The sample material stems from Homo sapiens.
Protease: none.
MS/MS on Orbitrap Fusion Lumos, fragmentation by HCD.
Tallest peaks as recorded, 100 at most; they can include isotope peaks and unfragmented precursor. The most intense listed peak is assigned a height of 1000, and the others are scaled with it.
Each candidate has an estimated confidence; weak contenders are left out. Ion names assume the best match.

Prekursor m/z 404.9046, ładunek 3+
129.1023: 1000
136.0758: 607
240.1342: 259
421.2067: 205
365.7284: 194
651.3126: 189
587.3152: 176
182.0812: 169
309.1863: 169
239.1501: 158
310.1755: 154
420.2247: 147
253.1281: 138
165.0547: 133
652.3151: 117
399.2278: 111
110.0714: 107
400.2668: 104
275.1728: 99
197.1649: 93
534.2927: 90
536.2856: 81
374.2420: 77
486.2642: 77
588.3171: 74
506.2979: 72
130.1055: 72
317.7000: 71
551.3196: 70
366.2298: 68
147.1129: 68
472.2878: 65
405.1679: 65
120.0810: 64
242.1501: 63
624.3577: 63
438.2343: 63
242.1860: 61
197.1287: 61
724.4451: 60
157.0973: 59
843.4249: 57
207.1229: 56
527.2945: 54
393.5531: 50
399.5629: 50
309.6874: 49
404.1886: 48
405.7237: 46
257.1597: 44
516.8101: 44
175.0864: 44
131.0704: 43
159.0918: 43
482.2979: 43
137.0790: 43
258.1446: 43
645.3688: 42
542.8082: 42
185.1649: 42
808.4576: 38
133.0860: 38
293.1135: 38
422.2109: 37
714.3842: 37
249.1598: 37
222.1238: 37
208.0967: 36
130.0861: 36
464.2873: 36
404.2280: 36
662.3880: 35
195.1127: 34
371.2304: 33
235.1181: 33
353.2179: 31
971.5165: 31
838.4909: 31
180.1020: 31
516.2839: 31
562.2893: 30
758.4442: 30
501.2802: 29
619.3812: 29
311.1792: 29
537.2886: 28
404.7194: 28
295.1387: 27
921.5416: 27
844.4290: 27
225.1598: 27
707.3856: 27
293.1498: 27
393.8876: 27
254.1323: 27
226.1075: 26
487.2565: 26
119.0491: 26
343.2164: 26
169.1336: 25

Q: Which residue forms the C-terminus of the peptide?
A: Tyrosine, Y.

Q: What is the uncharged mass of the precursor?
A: From (m/z − 1.00728) × 3 we get 1211.692 Da.

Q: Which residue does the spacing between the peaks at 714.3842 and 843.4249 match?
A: Peak-to-peak difference 129.0407; matches glutamate (E), residue mass 129.0426.

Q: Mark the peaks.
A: y1 +Y at 182.0812 | y2 +K at 310.1755 | y3 +Q at 438.2343 | y4 +I at 551.3196 | y5 +Y at 714.3842 | y6 +E at 843.4249 | y7 +K at 971.5165 | y7 2+ at 486.2642 | y8 2+ +I at 542.8082 | b2 +KI at 242.1860 | b5 +KEY at 662.3880 | y2-NH3 at 293.1498 | y3-H2O at 420.2247 | y3-NH3 at 421.2067 | y4-NH3 at 534.2927 | b2-NH3 at 225.1598 | b4-NH3 at 482.2979 | b6-NH3 at 758.4442 | precursor-NH3 3+ at 399.2278 | IKE-H2O internal at 353.2179 | IKE internal at 371.2304 | immonium Y at 136.0758 | immonium Y isotope at 137.0790 | y2 isotope at 311.1792 | precursor-NH3 3+ isotope at 399.5629 | y3-NH3 isotope at 422.2109 | y6 isotope at 844.4290

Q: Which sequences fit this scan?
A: KIKEYIQKY
Estimated probability: 0.99

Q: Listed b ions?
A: b2 and b5.

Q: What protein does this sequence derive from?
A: Ubiquitin-conjugating enzyme E2 H (UBE2H, P62256), residues 140 to 148.

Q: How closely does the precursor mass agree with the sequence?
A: The m/z should be 404.9044 in theory, so the error is +0.5 ppm.

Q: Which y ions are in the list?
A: y1, y2, y3, y4, y5, y6, y7 and y8.